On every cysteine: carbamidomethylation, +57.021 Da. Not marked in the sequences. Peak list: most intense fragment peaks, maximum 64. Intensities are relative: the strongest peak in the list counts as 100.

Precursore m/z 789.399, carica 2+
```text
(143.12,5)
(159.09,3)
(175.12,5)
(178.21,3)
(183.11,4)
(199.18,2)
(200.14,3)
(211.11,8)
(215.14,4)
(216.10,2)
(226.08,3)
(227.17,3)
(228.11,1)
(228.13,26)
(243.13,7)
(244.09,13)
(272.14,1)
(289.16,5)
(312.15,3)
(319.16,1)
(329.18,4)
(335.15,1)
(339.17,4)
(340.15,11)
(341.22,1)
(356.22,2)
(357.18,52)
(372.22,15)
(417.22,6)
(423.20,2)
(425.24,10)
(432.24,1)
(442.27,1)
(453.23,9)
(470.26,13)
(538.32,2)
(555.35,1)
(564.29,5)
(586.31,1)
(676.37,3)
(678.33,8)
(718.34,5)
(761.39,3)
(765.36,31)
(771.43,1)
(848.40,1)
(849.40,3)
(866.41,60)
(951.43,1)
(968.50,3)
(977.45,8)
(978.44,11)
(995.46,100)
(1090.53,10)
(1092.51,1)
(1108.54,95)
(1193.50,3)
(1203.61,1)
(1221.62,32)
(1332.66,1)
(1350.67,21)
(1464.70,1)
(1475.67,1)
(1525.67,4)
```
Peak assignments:
| m/z | ion |
|---|---|
| 175.12 | y(1) +R |
| 289.16 | y(2) +N |
| 417.22 | y(3) +Q |
| 564.29 | y(4) +F |
| 678.33 | y(5) +N |
| 765.36 | y(6) +S |
| 866.41 | y(7) +T |
| 995.46 | y(8) +E |
| 1108.54 | y(9) +L |
| 1221.62 | y(10) +L |
| 1350.67 | y(11) +E |
| 1464.70 | y(12) +N |
| 228.13 | b(2) +LN |
| 357.18 | b(3) +E |
| 470.26 | b(4) +L |
| 272.14 | y(2)-NH3 |
| 848.40 | y(7)-H2O |
| 977.45 | y(8)-H2O |
| 978.44 | y(8)-NH3 |
| 1090.53 | y(9)-H2O |
| 1203.61 | y(10)-H2O |
| 1332.66 | y(11)-H2O |
| 211.11 | b(2)-NH3 |
| 339.17 | b(3)-H2O |
| 340.15 | b(3)-NH3 |
| 453.23 | b(4)-NH3 |
| 200.14 | a(2) |
| 329.18 | a(3) |
| 442.27 | a(4) |
| 199.18 | int(LL-CO) |
| 215.14 | int(EL-CO) |
| 216.10 | int(NE-CO) |
| 226.08 | int(NE-H2O) |
| 227.17 | int(LL) |
| 243.13 | int(EL) |
| 244.09 | int(NE) |
| 356.22 | int(ELL) |
ID: LNELLETSNFQNR
Reliability: 0.99
Not ruled out: nothing close
Formula: C67H108N20O24 | Explained intensity: 87% | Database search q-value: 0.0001 | Neutral mass: 1576.783 Da | Stretches of unproven order: none

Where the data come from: Species in the dataset: Spodoptera frugiperda and Trichoplusia ni. Sample details: strain: High Five; material: cells; extract: tryptic peptides, high pH reversed-phase prefractionated; method: MaxQuant Andromeda peak list, HCD FTMS. Proteolysis was carried out with trypsin. Processing: isotope clusters collapsed and converted to charge 1; other peaks left as measured.